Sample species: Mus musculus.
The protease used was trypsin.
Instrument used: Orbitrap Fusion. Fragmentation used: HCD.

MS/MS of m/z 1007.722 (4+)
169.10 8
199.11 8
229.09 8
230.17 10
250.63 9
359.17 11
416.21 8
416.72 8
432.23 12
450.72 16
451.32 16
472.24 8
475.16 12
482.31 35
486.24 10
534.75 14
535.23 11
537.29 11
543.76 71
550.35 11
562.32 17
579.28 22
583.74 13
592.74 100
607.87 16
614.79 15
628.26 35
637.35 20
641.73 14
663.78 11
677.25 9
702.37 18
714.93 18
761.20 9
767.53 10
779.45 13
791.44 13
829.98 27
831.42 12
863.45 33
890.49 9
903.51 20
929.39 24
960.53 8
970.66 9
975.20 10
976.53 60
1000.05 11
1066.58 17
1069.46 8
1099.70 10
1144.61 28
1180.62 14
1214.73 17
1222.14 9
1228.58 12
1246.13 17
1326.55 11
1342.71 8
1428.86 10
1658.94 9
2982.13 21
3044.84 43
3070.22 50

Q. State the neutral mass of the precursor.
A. The value is 4026.859 Da, the product of (m/z − 1.00728) and 4.

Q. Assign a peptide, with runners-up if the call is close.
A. (+304.21)-GAES(+79.97)AES(+79.97)ADAAIMNNDPNFTETIDESK(+304.21)K(+304.21)
Confidence: 0.99

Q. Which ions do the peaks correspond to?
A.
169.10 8 ?
199.11 8 ?
229.09 8 ?
230.17 10 ?
250.63 9 ?
359.17 11 internal-IMN
416.21 8 ?
416.72 8 ?
432.23 12 ?
450.72 16 ?
451.32 16 y1
472.24 8 ?
475.16 12 internal-MNND
482.31 35 ?
486.24 10 ?
534.75 14 ?
535.23 11 ?
537.29 11 ?
543.76 71 ?
550.35 11 y4++
562.32 17 b3
579.28 22 ?
583.74 13 ?
592.74 100 ?
607.87 16 y5++
614.79 15 ?
628.26 35 ?
637.35 20 ?
641.73 14 ?
663.78 11 ?
677.25 9 ?
702.37 18 b5-H3PO4
714.93 18 y7++
761.20 9 ?
767.53 10 ?
779.45 13 y8++
791.44 13 ?
829.98 27 y9++
831.42 12 b6-H3PO4
863.45 33 ?
890.49 9 ?
903.51 20 y10++
929.39 24 b6
960.53 8 y11++
970.66 9 y3
975.20 10 ?
976.53 60 ?
1000.05 11 y12-H2O++
1066.58 17 y13++
1069.46 8 b8-H3PO4
1099.70 10 y4
1144.61 28 ?
1180.62 14 y15++
1214.73 17 y5
1222.14 9 ?
1228.58 12 ?
1246.13 17 y16++
1326.55 11 b11-H3PO4
1342.71 8 ?
1428.86 10 y7
1658.94 9 y9
2982.13 21 ?
3044.84 43 ?
3070.22 50 ?

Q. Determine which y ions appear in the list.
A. y1, y3, y4, y5, y7, y8, y9, y10, y11, y13, y15 and y16.

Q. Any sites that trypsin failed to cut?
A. 1 missed, following K27.